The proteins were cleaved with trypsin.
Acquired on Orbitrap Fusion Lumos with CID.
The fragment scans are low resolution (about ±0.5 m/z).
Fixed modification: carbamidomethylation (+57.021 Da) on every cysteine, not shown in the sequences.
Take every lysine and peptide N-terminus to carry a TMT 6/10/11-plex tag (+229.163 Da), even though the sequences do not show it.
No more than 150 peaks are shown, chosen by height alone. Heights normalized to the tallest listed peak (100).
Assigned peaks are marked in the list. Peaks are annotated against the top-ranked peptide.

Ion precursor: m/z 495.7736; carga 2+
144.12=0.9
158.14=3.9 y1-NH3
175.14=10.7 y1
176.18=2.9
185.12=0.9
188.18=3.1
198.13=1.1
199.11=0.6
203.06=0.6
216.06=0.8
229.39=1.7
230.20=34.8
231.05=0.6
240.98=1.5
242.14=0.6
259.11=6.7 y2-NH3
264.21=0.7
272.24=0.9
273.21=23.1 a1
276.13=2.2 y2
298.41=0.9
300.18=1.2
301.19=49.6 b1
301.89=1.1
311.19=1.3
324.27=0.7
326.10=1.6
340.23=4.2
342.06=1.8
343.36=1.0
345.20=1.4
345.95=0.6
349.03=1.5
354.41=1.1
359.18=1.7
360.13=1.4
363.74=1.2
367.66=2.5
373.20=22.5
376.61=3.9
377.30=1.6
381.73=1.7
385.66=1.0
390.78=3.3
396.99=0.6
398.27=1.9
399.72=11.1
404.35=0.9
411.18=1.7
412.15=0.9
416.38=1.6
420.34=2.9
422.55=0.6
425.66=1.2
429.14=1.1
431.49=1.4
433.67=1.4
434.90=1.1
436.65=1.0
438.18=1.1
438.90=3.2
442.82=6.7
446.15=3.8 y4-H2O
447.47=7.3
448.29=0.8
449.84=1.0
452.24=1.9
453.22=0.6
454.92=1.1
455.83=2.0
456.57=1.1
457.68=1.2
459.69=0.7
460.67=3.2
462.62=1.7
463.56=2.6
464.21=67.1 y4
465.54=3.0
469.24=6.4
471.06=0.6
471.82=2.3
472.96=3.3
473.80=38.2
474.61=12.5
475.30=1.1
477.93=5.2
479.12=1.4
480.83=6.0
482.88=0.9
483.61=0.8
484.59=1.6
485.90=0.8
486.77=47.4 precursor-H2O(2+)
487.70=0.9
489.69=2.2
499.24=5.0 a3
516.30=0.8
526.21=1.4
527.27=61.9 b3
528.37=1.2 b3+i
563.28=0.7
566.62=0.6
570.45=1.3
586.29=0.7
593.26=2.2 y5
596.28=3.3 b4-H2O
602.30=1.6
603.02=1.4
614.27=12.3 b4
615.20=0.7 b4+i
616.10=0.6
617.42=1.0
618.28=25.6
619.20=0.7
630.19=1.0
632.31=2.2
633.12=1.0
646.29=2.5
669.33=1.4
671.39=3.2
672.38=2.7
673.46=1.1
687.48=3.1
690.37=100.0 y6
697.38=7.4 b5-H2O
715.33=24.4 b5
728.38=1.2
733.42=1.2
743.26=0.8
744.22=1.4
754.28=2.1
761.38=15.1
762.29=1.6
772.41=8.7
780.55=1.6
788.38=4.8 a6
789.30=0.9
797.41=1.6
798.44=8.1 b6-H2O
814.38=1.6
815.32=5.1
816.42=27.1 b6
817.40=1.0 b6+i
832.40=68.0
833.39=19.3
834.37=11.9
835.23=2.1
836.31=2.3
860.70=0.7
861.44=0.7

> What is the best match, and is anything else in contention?
APESTTR
ID confidence: high
Not ruled out: -

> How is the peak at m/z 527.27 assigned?
The peak at m/z 527.27 belongs to b3, i.e. the first 3 residues (APE), charge 1+.